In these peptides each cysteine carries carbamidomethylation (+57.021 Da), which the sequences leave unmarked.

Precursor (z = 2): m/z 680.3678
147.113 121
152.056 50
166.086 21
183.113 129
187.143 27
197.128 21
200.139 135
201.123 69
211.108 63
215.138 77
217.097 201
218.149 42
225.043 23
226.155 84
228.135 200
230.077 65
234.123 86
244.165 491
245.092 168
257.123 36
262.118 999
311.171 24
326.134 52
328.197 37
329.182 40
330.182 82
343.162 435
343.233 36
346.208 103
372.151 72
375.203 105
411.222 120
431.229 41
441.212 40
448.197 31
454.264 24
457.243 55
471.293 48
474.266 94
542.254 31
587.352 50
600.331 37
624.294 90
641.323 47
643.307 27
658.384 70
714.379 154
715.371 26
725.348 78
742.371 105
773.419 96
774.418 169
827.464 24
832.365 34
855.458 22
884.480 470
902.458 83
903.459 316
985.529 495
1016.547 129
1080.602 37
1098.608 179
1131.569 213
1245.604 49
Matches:
#1 FNLTGLNEQVPK: near certain, 99%
Modifications: none; Elemental formula: C61H98N16O19; Calculated mass: 1358.7194 Da; Error: +1.2 ppm; Cleavages seen: 10 of 11; Protein match: Casein kinase II subunit beta (kin-10, P28548); Protein positions: 34-45; Organism: Caenorhabditis elegans
Marked peaks:
y1: 147.113
int LT-28: 187.143
int VP: 197.128
int NL-28: 200.139
int LT: 215.138
y2-18: 226.155
int NL: 228.135
a2: 234.123
y2: 244.165
b2-17: 245.092
b2: 262.118
int NLT-18: 311.171
int NLT: 329.182
y3: 343.233
int NEQ: 372.151
b3: 375.203
y4-17: 454.264
y4: 471.293
y5: 600.331
y6: 714.379
y7: 827.464
y8: 884.480
y9: 985.529
y10-18: 1080.602
y10: 1098.608

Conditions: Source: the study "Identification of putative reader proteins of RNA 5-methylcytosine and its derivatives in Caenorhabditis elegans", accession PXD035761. In terms of species, the sample is from Caenorhabditis elegans. Conditions of this sample: material: whole worm lysate, RNA bait pulldown; time: gravid adult; medium: NGM plates with E. coli HB101. Digestion was done with trypsin. The measurements were made on Q Exactive. Note that fragments of known charge are reported as if singly charged.